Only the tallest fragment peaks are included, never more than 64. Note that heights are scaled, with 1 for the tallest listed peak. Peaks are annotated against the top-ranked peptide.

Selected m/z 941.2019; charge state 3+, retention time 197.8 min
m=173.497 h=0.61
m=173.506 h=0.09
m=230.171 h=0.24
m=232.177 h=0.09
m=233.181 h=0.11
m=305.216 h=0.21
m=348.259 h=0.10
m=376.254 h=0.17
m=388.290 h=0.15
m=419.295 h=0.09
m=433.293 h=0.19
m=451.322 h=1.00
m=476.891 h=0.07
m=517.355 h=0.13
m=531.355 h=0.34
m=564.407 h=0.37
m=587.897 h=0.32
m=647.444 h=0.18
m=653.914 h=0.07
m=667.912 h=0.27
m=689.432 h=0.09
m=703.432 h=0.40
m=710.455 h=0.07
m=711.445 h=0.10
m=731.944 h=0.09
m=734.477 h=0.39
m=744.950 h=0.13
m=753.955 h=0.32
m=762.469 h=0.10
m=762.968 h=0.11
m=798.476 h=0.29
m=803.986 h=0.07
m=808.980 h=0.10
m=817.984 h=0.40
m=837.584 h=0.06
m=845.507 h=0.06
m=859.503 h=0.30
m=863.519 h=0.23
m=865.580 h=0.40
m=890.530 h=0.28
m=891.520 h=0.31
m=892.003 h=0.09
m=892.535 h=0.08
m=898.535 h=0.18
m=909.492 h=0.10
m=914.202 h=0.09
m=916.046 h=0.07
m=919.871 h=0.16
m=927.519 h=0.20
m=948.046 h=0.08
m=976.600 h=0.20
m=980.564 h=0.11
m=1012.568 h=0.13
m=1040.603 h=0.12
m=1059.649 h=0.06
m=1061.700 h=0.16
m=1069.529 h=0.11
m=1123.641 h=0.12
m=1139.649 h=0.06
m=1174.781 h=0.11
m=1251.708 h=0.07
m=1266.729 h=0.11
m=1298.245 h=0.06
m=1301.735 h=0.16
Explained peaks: y1+ 451.322; b10++ 817.984; b8++ 703.432; b3+ 865.580; y4-CH4SO+ 734.477; y2+ 564.407; b5++ 531.355; b9++ 753.955; b6++ 587.897; y4+ 798.476; b7++ 667.912; y5-CH4SO+ 863.519; tag ion 305.216; y5+ 927.519; y6-CH4SO+ 976.600; b3++ 433.293; y3-CH4SO+ 647.444; b1+ 376.254; p-CH4SO+++ 919.871; b5+ 1061.700; b13++ 1012.568; b9-H2O++ 744.950; y6+ 1040.603; y7-CH4SO+ 1123.641; b6+ 1174.781; a1+ 348.259; b10-H2O++ 808.980; y3+ 711.445; b12++ 948.046; y8-CH4SO+ 1251.708; a3+ 837.584
Potential peptides:
#1 [TMTpro]-AGK[TMTpro]PVIC[Carbamidomethyl]ATQM[Oxidation]LESM[Oxidation]IK[TMTpro] (0.99)
Theoretical neutral mass: 2820.5733 Da
Mass error: +3.7 ppm
Intensity explained: 62%
Cleavages seen: 14 of 16
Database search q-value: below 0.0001
From protein: Pyruvate kinase PKM (Pkm, P52480)
Measured neutral mass: 2820.584 Da
Order not shown by the fragments: G2-K3, P4-V5

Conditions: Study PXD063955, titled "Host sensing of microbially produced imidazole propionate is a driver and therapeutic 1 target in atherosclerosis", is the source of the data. The sample is from Mus musculus. Cells lysed in 2% SDS/TCEP buffer with protease and phosphatase inhibitors, boiled, clarified; protein digested and analysed by LC-MS/MS on an Orbitrap Fusion, likely isobaric-labelled multiplexes with peptide fractions. Enzymatic digestion was performed using trypsin. The instrument in this experiment was Orbitrap Fusion; ions were fragmented by HCD.